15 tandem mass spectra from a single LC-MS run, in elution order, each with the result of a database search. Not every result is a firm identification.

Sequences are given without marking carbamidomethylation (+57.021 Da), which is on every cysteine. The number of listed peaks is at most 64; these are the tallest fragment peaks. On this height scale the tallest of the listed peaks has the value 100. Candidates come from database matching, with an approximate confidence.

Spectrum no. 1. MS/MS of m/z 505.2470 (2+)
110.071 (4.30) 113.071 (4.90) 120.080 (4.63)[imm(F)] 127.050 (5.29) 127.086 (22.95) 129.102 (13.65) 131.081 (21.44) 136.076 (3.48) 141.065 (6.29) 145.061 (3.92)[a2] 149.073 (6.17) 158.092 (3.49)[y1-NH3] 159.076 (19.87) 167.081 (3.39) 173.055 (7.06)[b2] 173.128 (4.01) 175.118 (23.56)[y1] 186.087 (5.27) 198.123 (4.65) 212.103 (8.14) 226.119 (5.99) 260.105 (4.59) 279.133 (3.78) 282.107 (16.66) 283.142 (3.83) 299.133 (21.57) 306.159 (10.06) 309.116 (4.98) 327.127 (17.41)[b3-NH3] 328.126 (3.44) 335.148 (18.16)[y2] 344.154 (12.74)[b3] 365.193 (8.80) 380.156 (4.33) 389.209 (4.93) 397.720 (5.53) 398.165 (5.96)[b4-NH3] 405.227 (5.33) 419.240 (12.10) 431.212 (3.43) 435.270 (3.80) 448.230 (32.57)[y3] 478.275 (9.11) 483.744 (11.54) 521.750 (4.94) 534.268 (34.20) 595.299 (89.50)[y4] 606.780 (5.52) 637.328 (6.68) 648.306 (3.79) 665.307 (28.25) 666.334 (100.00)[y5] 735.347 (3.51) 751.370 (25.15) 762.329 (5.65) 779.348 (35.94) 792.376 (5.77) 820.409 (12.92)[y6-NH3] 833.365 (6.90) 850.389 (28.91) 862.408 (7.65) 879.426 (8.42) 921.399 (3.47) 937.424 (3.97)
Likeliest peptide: GDK(carb)AFLCR (high, 85%)
Formula: C42H68N14O13S; From protein: IgGFc-binding protein (FCGBP, Q9Y6R7); Observed mass: 1008.479 Da

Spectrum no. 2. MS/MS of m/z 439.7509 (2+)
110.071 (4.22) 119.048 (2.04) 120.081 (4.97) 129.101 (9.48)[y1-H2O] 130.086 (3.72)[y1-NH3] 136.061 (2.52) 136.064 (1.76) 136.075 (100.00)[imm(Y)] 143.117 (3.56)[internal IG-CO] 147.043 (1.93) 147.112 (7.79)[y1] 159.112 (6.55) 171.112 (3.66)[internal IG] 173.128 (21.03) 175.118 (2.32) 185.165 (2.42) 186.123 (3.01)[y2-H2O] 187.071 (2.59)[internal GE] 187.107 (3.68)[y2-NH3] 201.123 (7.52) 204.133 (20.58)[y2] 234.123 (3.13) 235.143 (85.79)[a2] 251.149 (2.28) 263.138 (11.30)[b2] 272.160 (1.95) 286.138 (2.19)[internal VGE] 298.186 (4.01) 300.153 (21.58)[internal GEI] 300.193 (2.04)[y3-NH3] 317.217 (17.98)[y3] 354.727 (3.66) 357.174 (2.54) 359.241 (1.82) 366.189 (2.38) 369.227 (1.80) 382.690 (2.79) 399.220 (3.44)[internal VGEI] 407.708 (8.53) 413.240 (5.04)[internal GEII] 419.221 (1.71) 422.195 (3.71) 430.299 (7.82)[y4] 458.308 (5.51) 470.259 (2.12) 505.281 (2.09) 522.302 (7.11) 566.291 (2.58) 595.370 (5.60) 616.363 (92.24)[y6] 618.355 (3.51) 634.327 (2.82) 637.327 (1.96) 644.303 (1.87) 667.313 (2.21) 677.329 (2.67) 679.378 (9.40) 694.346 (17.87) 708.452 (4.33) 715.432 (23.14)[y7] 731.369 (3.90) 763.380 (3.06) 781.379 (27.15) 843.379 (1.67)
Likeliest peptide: YVGEIIGK (very high, 99%)
Formula: C41H67N9O12; From protein: ATP synthase F(0) complex subunit g, mitochondrial (ATP5MG, O75964); Observed mass: 877.487 Da

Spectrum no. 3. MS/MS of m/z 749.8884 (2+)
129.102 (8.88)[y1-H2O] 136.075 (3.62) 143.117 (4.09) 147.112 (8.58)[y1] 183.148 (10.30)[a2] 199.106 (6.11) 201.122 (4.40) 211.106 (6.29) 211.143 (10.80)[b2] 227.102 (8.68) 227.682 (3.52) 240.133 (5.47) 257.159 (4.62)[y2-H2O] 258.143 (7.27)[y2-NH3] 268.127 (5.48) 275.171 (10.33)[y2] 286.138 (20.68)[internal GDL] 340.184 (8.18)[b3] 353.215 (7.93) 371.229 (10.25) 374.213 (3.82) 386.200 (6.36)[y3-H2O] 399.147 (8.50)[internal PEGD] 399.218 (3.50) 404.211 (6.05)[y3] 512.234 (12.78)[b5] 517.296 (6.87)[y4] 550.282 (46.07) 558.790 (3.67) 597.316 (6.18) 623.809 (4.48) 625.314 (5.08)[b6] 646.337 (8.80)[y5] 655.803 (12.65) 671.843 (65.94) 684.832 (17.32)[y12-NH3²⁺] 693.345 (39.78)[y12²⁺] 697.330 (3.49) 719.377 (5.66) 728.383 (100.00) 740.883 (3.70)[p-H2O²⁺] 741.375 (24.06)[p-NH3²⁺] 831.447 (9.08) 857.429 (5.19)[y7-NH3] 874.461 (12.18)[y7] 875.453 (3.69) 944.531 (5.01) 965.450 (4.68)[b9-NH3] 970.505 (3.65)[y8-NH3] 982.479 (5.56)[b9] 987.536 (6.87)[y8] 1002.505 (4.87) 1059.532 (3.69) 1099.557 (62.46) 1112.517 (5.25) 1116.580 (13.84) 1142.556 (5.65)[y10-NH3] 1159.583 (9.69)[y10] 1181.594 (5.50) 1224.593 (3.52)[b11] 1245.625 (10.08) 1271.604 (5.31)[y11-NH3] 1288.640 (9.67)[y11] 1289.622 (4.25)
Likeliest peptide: LPEGDLGK(carb)EIEQK (moderate, 80%)
Observed mass: 1497.762 Da

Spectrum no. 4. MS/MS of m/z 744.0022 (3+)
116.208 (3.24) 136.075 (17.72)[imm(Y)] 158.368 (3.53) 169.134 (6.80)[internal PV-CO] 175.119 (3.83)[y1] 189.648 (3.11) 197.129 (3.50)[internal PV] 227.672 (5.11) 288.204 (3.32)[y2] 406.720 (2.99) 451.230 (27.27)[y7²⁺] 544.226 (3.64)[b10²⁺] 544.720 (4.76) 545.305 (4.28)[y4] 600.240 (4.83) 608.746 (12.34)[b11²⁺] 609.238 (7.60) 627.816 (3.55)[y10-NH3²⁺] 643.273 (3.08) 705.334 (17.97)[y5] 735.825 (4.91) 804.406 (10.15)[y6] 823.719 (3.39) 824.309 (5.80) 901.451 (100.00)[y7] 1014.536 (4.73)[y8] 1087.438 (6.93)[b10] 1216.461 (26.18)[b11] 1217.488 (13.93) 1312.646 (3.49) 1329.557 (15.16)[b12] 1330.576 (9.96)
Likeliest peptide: AGYTGPHCDQELPVCQELR (high, 90%)
Formula: C93H144N28O32S2; From protein: Stabilin-1 (STAB1, Q9NY15); Observed mass: 2228.985 Da

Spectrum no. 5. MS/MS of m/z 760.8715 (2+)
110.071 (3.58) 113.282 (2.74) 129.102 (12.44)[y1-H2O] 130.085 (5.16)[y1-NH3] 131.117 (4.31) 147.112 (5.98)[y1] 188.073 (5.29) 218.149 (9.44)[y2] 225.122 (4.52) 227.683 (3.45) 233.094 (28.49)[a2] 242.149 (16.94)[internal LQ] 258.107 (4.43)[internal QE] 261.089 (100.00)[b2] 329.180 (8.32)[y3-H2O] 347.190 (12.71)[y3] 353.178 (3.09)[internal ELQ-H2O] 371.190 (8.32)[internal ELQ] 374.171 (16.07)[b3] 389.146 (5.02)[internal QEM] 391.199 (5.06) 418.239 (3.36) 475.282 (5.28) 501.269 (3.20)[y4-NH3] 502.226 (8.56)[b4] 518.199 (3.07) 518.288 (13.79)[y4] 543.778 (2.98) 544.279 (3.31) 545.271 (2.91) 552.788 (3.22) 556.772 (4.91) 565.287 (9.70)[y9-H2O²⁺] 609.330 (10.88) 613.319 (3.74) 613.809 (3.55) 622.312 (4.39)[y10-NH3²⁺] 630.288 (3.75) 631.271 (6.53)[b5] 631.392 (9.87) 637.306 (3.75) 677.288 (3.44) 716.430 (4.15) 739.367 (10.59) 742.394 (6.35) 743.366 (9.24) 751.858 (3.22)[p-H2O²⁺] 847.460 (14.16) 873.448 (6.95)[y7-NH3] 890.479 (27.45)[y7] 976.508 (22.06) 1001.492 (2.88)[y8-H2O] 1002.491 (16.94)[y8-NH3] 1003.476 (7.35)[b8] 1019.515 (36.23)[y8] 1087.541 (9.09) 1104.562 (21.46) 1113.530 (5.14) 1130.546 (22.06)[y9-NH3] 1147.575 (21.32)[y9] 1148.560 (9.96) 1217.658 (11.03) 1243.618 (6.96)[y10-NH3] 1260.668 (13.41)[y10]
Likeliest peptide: MELQEMQLK(carb)EAK (low, 45%); else MEIQEMQLK(carb)EAK (low, 45%)
The I/L forms fit the peaks equally well.
Observed mass: 1519.728 Da

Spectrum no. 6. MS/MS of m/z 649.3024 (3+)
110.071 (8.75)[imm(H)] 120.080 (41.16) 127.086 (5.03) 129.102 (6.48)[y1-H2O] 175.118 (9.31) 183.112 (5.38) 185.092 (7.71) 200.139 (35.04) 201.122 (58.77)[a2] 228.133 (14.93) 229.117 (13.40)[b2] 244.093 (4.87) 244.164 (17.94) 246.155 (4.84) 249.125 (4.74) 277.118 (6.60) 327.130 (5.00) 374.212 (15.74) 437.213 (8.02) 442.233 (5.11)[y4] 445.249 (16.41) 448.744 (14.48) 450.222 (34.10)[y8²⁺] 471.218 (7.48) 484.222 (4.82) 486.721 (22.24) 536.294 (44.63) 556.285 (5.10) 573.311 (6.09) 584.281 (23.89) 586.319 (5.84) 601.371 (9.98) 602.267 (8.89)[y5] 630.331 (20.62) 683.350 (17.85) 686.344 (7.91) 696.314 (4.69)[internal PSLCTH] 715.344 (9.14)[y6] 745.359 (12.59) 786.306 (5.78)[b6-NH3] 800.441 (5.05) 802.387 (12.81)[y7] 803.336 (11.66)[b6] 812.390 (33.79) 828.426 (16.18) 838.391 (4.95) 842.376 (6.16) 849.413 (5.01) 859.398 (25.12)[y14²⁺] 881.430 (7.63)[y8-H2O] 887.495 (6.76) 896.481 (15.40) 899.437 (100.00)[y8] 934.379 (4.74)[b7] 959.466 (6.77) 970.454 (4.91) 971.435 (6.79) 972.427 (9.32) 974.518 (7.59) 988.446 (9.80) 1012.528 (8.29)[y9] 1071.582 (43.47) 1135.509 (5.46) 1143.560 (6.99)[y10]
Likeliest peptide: DINECK(carb)MIPSLCTHGK (high, 85%)
Formula: C79H132N24O27S3; From protein: Fibrillin-1 (FBN1, P35555); Observed mass: 1944.885 Da

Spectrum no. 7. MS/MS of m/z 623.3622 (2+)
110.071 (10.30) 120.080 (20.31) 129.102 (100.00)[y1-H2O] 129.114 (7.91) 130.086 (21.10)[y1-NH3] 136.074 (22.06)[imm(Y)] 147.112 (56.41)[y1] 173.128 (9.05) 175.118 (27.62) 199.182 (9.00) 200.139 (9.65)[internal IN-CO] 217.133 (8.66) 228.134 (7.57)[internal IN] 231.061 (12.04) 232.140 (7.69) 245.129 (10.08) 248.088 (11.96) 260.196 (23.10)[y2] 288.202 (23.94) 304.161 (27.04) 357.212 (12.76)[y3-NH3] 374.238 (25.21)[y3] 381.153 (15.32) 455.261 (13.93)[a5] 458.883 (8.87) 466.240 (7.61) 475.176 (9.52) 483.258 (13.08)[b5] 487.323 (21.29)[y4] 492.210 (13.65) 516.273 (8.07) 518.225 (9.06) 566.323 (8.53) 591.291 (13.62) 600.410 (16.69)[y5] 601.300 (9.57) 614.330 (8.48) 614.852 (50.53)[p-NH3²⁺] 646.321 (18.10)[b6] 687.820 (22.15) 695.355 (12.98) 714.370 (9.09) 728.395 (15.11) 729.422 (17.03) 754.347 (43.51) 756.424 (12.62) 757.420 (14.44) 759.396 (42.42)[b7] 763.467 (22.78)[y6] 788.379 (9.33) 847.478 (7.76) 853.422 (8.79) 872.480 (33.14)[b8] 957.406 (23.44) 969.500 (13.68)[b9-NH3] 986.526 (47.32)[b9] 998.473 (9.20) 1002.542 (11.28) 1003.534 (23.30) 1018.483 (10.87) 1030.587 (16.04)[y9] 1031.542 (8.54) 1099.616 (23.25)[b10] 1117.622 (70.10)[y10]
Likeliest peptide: KSD(-h2o)GIYIINLK (moderate, 80%)
Observed mass: 1244.710 Da

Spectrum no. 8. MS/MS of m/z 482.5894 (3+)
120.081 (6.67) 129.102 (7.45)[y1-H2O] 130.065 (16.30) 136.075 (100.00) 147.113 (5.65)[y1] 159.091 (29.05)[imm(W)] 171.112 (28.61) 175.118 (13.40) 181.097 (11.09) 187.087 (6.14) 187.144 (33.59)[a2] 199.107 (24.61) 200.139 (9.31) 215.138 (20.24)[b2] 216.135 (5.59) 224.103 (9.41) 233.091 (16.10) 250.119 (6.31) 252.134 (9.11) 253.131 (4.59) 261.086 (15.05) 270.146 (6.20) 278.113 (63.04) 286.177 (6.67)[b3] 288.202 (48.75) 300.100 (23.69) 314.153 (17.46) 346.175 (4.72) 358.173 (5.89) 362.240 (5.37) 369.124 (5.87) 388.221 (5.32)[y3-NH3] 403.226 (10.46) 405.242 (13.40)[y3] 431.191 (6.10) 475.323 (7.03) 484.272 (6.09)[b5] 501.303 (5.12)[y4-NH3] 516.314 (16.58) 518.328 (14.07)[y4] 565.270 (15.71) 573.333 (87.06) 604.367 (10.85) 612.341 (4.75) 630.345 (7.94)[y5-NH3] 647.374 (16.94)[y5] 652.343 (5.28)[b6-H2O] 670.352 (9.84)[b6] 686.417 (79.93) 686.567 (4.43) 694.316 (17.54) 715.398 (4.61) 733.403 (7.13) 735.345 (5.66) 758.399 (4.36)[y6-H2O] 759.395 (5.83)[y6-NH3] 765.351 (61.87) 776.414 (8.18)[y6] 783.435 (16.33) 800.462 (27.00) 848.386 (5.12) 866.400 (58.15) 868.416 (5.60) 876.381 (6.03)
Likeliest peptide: TLAPTWEELSK(carb)K (moderate, 75%)
Observed mass: 1444.746 Da

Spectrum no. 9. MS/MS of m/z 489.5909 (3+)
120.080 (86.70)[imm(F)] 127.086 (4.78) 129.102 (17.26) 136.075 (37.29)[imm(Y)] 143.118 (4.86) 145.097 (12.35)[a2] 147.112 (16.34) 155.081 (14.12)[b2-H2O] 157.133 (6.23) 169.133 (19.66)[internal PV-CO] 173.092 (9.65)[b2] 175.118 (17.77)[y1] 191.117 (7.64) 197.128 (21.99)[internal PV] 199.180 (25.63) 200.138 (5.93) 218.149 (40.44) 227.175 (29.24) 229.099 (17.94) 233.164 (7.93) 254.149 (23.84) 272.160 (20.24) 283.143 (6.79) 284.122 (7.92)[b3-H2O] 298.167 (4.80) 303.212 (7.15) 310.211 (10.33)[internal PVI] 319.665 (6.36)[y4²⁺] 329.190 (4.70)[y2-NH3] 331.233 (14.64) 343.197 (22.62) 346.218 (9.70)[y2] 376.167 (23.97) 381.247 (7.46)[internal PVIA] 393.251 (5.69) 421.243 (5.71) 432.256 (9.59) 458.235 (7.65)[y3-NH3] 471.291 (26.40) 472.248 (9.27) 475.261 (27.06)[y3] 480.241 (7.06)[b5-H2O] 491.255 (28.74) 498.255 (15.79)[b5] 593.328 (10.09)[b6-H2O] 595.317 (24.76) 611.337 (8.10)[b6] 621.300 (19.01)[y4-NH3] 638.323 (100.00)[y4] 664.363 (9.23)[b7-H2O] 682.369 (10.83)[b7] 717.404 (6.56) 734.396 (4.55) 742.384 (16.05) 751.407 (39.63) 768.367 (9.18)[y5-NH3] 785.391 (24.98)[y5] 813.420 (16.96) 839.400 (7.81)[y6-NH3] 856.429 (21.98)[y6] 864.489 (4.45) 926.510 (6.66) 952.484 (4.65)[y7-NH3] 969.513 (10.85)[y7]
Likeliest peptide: ATEPVIAFYEK(carb)R (high, 90%)
Formula: C67H103N17O20; From protein: Adenylate kinase isoenzyme 1 (AK1, P00568); Observed mass: 1465.751 Da

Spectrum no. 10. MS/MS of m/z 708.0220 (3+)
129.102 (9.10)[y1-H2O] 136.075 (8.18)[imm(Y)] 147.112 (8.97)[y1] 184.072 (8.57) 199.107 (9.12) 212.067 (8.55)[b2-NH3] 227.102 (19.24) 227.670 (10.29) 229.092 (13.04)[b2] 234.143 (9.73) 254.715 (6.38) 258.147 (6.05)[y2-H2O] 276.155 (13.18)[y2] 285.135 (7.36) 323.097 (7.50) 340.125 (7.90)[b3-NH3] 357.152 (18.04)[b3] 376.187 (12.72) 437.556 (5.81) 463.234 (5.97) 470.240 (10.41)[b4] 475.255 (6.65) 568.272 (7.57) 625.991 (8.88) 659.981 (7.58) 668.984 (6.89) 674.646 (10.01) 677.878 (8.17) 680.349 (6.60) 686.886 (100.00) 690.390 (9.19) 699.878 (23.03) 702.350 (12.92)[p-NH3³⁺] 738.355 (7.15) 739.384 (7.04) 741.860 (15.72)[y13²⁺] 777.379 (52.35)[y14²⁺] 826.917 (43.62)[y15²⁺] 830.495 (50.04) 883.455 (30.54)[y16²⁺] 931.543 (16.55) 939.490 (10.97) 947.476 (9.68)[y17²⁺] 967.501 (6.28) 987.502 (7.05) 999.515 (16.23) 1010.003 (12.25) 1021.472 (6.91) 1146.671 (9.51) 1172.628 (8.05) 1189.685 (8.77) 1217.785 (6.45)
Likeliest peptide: NNQLVAGYLQGPNVNLEEK, carrying a sodium ion in place of a proton (+21.982 Da) at an undetermined site (low, 40%)
Observed mass: 2121.044 Da

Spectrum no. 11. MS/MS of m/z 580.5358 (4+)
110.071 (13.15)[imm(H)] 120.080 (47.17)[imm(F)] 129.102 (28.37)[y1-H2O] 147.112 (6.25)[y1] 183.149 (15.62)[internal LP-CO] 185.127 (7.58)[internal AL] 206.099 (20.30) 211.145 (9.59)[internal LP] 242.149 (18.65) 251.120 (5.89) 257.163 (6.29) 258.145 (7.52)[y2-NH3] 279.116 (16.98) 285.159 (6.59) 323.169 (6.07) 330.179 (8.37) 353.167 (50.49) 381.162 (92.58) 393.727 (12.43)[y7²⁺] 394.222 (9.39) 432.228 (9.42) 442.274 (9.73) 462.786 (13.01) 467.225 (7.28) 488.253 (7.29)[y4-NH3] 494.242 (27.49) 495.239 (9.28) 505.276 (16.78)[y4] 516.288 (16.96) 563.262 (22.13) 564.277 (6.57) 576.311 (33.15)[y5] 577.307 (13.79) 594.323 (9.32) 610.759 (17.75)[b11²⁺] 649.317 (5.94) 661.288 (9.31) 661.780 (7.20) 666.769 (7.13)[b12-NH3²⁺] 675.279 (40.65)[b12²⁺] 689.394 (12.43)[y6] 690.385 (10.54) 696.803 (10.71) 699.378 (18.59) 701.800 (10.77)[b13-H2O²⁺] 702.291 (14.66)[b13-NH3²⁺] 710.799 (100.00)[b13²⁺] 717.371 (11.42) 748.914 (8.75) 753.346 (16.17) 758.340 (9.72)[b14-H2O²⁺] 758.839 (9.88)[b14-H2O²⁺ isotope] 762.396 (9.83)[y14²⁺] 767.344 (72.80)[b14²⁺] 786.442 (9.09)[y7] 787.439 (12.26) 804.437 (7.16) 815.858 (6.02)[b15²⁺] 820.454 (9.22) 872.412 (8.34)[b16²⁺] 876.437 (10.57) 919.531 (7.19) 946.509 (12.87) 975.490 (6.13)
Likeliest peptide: KGDTFSCMVGHEALPLAFT(-h2o)QK (low, 40%)
Observed mass: 2318.114 Da

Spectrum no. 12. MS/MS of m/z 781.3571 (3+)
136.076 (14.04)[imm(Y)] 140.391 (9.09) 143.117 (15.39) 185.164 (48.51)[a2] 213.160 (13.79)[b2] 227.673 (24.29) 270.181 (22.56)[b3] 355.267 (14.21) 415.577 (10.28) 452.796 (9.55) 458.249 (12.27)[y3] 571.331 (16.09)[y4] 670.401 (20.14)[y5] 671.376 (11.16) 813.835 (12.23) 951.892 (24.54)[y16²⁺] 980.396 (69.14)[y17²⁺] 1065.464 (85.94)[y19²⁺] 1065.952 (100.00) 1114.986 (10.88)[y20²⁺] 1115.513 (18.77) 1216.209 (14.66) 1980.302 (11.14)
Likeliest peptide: IVGIGYNGMPNGCSDDVLPWR and a sodium ion in place of a proton (+21.982 Da), position not fixed by the fragments (low, 40%)
Observed mass: 2341.049 Da

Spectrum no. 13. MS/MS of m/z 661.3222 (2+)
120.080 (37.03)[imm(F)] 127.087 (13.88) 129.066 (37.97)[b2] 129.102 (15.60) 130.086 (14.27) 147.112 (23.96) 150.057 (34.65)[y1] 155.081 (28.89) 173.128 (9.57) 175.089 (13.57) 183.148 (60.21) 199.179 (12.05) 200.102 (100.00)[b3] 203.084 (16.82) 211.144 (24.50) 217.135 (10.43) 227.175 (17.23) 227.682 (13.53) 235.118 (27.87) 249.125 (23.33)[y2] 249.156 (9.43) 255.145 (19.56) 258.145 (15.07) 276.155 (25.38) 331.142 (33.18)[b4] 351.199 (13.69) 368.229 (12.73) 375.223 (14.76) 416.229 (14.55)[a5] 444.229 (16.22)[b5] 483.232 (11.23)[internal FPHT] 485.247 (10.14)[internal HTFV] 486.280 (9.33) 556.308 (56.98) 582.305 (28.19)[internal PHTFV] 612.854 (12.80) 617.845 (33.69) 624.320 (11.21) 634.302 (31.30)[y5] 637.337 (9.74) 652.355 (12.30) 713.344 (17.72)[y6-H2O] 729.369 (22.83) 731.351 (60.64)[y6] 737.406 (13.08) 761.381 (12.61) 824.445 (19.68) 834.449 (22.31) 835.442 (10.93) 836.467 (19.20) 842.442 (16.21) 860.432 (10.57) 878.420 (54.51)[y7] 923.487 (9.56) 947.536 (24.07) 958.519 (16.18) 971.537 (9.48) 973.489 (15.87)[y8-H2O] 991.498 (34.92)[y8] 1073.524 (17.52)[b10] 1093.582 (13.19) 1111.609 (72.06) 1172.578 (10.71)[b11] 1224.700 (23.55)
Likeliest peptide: GAAMLFPHTFVM (very high, 99%)
Formula: C62H92N14O14S2; From protein: Hephaestin (HEPH, Q9BQS7); Observed mass: 1320.630 Da

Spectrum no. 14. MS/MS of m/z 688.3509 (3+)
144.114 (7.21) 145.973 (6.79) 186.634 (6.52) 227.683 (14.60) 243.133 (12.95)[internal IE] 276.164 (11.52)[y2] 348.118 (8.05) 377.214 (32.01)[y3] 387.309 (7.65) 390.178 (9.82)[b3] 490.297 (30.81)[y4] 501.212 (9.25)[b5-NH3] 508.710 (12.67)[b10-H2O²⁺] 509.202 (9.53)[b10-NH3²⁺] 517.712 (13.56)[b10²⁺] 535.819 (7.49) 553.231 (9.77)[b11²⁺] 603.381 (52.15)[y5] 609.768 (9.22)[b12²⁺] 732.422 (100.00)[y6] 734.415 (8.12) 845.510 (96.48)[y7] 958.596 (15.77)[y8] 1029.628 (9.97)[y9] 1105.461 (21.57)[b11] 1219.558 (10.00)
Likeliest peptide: SMK(carb)GAGTNEDALIEILTTR (low, 45%); else (carb)-SMKGAGTNEDALIEILTTR (low, 40%)
Positional isomers that this scan does not fully resolve.
From protein: Annexin A3 (ANXA3, P12429); Observed mass: 2062.031 Da

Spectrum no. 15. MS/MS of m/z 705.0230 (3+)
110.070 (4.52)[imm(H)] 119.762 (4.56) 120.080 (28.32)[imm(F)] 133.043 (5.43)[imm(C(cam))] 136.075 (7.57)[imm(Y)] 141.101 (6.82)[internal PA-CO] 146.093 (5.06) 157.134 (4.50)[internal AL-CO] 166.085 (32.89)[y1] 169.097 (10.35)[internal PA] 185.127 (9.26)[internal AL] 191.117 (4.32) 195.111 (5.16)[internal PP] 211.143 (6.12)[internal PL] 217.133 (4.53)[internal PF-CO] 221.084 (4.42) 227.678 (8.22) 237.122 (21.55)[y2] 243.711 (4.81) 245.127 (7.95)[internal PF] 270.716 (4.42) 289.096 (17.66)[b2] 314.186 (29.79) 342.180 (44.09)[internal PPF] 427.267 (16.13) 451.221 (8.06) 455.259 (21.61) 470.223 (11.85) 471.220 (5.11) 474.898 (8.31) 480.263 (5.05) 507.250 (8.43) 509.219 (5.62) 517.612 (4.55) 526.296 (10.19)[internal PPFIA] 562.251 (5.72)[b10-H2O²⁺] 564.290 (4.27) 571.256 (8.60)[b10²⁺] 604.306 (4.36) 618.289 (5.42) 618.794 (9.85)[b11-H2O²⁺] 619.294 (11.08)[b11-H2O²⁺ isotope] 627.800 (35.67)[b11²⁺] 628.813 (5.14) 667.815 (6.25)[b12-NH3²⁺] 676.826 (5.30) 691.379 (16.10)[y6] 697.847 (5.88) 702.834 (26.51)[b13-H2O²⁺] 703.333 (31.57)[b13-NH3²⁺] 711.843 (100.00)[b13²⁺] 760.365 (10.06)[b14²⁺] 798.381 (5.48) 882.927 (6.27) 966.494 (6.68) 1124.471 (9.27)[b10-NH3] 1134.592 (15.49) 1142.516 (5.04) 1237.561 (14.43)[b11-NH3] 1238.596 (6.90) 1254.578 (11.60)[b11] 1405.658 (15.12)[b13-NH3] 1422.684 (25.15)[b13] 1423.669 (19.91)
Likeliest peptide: QCPLYHPSSALPAPPFIAF (high, 90%)
Formula: C101H145N23O25S; From protein: Sialate O-acetylesterase (SIAE, Q9HAT2); Observed mass: 2112.047 Da

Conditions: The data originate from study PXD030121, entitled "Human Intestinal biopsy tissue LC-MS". Organism: Homo sapiens. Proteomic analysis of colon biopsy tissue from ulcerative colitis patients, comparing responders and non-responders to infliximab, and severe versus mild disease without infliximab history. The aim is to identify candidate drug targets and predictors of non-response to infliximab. Experimental condition: material: colon biopsy tissue; clinical group: severe ulcerative colitis; treatment: none (no infliximab history). The protease here was trypsin. Recorded with HCD fragmentation (instrument: Orbitrap Exploris 480).